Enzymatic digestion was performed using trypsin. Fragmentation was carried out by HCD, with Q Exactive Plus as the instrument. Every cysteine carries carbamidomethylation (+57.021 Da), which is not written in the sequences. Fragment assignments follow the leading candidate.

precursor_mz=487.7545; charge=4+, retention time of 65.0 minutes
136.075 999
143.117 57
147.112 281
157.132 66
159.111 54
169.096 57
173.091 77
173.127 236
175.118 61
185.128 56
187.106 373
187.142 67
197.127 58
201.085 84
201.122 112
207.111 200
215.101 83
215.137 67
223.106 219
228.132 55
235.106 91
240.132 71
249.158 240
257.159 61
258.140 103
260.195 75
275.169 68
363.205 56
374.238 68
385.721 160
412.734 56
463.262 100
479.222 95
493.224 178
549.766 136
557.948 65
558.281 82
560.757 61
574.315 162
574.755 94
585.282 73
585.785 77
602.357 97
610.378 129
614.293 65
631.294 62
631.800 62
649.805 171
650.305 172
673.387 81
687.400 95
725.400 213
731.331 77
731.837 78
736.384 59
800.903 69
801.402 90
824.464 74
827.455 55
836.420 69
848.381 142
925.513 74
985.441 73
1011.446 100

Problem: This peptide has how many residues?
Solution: 17 amino acid residues.

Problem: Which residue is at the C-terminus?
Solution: K, lysine.

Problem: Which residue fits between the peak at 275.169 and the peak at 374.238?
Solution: Gap: 99.069 | Match: valine (V) | Residue mass: 99.068

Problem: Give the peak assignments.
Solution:
y1: 147.11
y2: 275.17
y3: 374.24
y5: 574.32
y6: 687.40
y7: 824.46
y7(2+): 412.73
y13(2+): 736.38
y14(2+): 800.90
y15(2+): 836.42
y15(3+): 557.95
b11(2+): 631.29
y2-18: 257.16
y2-17: 258.14
a2: 249.16
imm(Y): 136.08
y15(3+) M+1: 558.28
b11(2+) M+1: 631.80
y14(2+) M+1: 801.40

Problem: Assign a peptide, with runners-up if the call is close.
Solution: IYAESFRGAEHLAEVQK 99%

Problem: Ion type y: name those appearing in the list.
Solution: y1, y2, y3, y5, y6, y7, y13, y14 and y15.

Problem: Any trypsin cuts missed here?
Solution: Yes, 1; the enzyme did not cut after R7.

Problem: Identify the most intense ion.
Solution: The ion at m/z 136.075 is imm(Y), corresponding to the immonium ion of tyrosine.